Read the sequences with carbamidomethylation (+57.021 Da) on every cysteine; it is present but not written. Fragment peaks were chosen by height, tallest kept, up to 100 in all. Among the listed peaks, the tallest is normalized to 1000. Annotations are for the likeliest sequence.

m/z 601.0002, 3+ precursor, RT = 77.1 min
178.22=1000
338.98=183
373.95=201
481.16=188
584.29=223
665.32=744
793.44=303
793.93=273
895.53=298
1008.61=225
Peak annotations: y5 = 665.32, b7 = 895.53, b8 = 1008.61
Leading candidate: SK[+114.0429]LLPELLQPYTER
Assignment confidence: 60%
Other possibilities: something else (40%)
Neutral mass: 1799.979 Da

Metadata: Sample species: Homo sapiens. Protein cleavage by trypsin. MS instrument: Orbitrap Fusion Lumos | fragmentation: HCD.